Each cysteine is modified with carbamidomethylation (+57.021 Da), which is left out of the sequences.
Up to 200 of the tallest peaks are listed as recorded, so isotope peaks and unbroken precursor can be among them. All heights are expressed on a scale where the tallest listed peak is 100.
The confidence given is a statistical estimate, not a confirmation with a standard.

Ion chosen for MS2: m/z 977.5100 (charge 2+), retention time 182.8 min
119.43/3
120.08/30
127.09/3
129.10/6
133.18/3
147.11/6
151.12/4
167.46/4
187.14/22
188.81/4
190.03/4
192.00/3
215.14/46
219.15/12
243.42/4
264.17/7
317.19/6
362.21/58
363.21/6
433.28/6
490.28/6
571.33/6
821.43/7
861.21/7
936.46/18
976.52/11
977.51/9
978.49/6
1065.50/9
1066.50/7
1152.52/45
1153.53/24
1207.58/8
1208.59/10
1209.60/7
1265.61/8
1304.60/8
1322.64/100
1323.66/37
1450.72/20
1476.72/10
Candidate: TLFVK(carb)GLSEDTTEETLK [85%] or (carb)-TLFVKGLSEDTTEETLK [15%]
PTMs: carbamylation on K5; Chemical formula: C85H140N20O32; Calculated monoisotopic mass: 1952.9943 Da; Mass error: +5.7 ppm; Matched intensity: 67%; Bonds covered: 10 of 16; Source protein: Nucleolin (NCL, P19338); Species: Homo sapiens; Precursor neutral mass: 1953.005 Da; Stretches of unproven order: T1-L2, V4-K5, T11-E13, E14-L16
Labelled peaks (best match): y12 (1322.64), b3 (362.21), b2 (215.14), y10 (1152.52), F immonium (120.08), a2 (187.14), y8 (936.46), y13-NH3 (1476.72), y9 (1065.50), prec²⁺ (977.51), y11 (1265.61), y12-H2O (1304.60), y7 (821.43), y9 13C (1066.50), b3 13C (363.21), y1 (147.11), y4 (490.28), y1-H2O (129.10)

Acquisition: Source species: Homo sapiens. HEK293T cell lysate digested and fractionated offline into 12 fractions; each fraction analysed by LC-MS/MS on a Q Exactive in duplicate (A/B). Sample conditions: strain: HEK293T; material: cells; method: Q Exactive, data-dependent MS/MS. Protein cleavage by trypsin. Fragment ions were generated by HCD.